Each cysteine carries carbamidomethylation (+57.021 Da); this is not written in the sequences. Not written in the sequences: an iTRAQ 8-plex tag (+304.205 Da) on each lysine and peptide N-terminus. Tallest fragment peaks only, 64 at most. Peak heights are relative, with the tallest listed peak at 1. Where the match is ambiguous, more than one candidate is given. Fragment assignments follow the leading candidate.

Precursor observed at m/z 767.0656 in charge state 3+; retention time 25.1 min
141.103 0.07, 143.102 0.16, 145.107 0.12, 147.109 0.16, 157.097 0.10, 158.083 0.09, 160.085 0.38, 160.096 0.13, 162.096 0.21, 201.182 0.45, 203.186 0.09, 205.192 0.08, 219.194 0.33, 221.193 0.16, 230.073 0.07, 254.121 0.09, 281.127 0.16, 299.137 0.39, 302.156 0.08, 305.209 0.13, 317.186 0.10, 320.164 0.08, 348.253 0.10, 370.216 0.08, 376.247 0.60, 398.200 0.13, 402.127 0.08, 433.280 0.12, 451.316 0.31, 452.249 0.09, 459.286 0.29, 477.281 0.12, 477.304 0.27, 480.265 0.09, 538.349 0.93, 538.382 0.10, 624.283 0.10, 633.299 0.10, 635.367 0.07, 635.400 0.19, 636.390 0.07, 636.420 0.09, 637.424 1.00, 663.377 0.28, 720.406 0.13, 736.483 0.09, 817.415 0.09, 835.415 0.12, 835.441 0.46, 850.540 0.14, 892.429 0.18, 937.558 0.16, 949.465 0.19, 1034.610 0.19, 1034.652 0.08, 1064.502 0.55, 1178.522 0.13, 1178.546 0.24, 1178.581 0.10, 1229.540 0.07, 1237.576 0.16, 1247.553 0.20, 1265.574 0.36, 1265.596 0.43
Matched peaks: 305.209 = intact tag; 348.253 = a_1; 376.247 = b_1; 398.200 = int PSNV; 451.316 = y_1; 459.286 = b_2-H2O; 477.304 = b_2; 538.349 = y_2; 637.424 = y_3; 663.377 = b_3; 720.406 = b_4; 736.483 = y_4; 817.415 = b_5-H2O; 835.415 = b_5; 850.540 = y_5; 892.429 = b_6; 937.558 = y_6; 949.465 = b_7; 1034.610 = y_7; 1064.502 = b_8; 1178.546 = b_9; 1237.576 = a_10; 1247.553 = b_10-H2O; 1265.574 = b_10
Match: ATWGDGGDNSPSNVVSK - secure, 99%
PTMs: only the fixed ones
Elemental formula: C84[13C]14H155N27[15N]2O34
Theoretical neutral mass: 2298.1702 Da
Cleavages seen: 16 of 16
Protein's organism: Mus musculus
Neutral mass: 2298.175 Da
Order not shown by the fragments: none

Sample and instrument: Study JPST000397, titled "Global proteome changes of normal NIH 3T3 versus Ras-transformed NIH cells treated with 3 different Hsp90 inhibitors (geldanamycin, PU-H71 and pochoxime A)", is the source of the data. The material is from Mus musculus. Sample conditions: material: cultured fibroblast cells; time: 24 h treatment; medium: DMEM with 10% fetal bovine serum; mixed in run: normal NIH-3T3 and Ras-transformed NIH-3T3 cells treated with vehicle (DMSO), geldanamycin, PU-H71 or pochoxime A. The sample was digested using trypsin. Measurements were performed with TripleTOF 5600 as the instrument.